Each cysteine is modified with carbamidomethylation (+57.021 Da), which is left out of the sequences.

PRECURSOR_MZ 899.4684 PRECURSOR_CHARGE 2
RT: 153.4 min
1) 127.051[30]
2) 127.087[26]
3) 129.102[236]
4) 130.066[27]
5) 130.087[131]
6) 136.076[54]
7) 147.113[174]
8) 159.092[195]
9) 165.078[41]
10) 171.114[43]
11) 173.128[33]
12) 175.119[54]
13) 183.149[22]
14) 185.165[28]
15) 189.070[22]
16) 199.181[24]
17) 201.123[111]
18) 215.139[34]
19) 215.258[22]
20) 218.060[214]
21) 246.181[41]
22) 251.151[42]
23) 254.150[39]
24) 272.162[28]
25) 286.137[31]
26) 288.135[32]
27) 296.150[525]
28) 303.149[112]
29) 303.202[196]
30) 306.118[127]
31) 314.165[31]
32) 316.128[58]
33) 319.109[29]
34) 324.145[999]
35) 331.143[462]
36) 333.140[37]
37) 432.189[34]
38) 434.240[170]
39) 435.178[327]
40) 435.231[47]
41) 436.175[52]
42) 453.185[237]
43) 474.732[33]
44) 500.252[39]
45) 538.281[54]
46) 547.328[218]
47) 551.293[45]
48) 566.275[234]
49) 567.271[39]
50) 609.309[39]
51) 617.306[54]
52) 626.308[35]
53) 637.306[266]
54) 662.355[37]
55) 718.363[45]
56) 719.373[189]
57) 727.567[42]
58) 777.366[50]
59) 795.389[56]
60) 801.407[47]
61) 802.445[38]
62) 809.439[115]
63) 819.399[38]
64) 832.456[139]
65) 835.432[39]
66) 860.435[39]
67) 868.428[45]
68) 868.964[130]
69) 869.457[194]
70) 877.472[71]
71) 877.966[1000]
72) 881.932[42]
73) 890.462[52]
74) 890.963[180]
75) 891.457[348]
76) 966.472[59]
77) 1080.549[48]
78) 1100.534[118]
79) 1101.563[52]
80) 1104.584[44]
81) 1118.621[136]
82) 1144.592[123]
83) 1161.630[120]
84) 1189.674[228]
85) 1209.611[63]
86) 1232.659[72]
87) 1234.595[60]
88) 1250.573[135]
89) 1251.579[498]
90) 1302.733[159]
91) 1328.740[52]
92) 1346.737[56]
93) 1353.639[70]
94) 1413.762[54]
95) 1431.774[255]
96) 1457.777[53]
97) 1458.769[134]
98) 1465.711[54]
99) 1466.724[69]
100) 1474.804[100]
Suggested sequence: HWELAGTK[Carbamyl]LGDIMGVK (0.99)
Modifications: carbamylation on K8
Elemental formula: C80H128N22O23S
Theoretical neutral mass: 1796.9243 Da
Explained intensity: 50%
Protein: Pre-mRNA-splicing factor ATP-dependent RNA helicase PRP16 (DHX38, Q92620)
Location: 467-482
Species: Homo sapiens
Residues the ladder does not order: H1-W2, G6-T7
Ion assignments: 324.15 is b2, 296.15 is a2, 891.46 is p-17(2+) M+1, 435.18 is b3-18, 637.31 is b5, 453.19 is b3, 129.10 is y1-18, 566.28 is b4, 547.33 is y5, 303.20 is y3, 159.09 is W immonium, 719.37 is y7, 890.96 is p-17(2+), 147.11 is y1, 434.24 is y4, 832.46 is y8, 130.09 is y1-17, 1144.59 is y11-17, 1161.63 is y11, 1474.80 is y14, 1232.66 is y12, 1234.60 is b11-17, 966.47 is b8, 316.13 is int. WE, 795.39 is b7, 617.31 is b11-18(2+), 1457.78 is y14-17, 890.46 is p-18(2+), 1328.74 is y13-17, 777.37 is b7-18, 171.11 is int. LG, 246.18 is y2, 500.25 is int. WELA, 609.31 is a5, 662.36 is y6, 626.31 is b11(2+), 474.73 is b8-18(2+), 288.14 is int. MGV, 286.14 is int. LGD, 189.07 is int. MG

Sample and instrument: Organism(s): Homo sapiens. Sample details: strain: LoVo. The proteins had been digested by trypsin. The fragmentation method was HCD.